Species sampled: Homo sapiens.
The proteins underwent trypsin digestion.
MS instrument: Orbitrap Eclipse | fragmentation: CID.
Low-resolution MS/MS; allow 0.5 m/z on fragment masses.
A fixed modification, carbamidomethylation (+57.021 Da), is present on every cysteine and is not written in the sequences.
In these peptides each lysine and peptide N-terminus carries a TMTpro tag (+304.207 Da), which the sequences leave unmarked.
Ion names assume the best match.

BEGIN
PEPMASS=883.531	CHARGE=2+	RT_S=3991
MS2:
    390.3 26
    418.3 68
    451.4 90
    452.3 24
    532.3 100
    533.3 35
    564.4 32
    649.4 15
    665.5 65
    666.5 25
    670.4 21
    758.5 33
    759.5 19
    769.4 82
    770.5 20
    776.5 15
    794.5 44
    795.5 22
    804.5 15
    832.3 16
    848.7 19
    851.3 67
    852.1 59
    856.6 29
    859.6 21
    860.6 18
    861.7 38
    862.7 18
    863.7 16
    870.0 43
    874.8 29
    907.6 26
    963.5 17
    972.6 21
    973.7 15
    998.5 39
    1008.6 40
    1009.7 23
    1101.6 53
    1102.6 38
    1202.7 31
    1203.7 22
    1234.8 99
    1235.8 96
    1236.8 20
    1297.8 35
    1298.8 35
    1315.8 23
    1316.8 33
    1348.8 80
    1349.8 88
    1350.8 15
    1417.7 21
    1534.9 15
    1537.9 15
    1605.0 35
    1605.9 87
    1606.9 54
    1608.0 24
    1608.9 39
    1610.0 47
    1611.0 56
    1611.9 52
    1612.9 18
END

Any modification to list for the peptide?
No, none to report.

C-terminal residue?
That is lysine (K).

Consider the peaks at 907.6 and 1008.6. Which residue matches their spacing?
It works out to 101.0, which fits threonine (T) (residue mass 101.0).

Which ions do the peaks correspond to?
451.4 is y1 +K, 564.4 is y2 +I, 665.5 is y3 +T, 794.5 is y4 +E, 907.6 is y5 +L, 1008.6 is y6 +T, 1234.8 is y8 +PE, 1348.8 is y9 +N, 418.3 is b1 +I, 532.3 is b2 +N, 758.5 is b4 +PE, 859.6 is b5 +T, 972.6 is b6 +L, 1101.6 is b7 +E, 1202.7 is b8 +T, 1315.8 is b9 +I, 776.5 is y4-H2O, 390.3 is a1, 874.8 is parent-H2O++, 452.3 is y1 iso1, 533.3 is b2 iso1, 666.5 is y3 iso1, 759.5 is b4 iso1, 795.5 is y4 iso1, 973.7 is b6 iso1, 1009.7 is y6 iso1, 1102.6 is b7 iso1, 1203.7 is b8 iso1, 1235.8 is y8 iso1

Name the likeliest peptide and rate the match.
INPETLETIK
How sure: 0.99

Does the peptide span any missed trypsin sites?
Missed sites: 0.

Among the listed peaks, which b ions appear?
b1, b2, b4, b5, b6, b7, b8 and b9.